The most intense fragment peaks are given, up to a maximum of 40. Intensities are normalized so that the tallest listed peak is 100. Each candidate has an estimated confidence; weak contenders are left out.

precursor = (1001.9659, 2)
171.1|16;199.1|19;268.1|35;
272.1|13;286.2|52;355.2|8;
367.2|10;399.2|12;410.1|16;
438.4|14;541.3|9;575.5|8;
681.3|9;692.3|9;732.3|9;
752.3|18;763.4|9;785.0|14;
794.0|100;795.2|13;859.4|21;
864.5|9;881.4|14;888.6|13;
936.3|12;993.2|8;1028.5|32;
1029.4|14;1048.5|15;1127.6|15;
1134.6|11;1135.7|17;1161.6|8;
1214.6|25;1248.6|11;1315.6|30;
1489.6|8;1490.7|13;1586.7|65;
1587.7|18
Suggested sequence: VVSMPC[Propionamide]TSVFEAQDAGYK
How sure: 90%
Elemental formula: C87H135N21O29S2
Calculated monoisotopic mass: 2001.9176 Da
Precursor error: -0.2 ppm
Matched intensity: 73%
Backbone bonds with an ion: 13 of 17
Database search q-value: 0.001
Precursor neutral mass: 2001.917 Da
Stretches of unproven order: Q13-D14, G16-K18
Assigned peaks: {"794.0": "y14(2+)", "1586.7": "y14", "286.2": "b3", "268.1": "b3-18", "1028.5": "y9", "1315.6": "y12", "1214.6": "y11", "859.4": "y15(2+)", "199.1": "b2", "1587.7": "y14 iso1", "752.3": "y7", "171.1": "a2", "1127.6": "y10", "1029.4": "y9 iso1", "881.4": "y8", "438.4": "y4", "785.0": "y14-18(2+)", "399.2": "b4-18", "367.2": "y3", "681.3": "y6", "993.2": "p-18(2+)", "1489.6": "y13"}

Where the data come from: The digestion used trypsin. Fragmentation: HCD; instrument: Orbitrap Fusion. Fragment masses are of low resolution, good to about 0.5 m/z.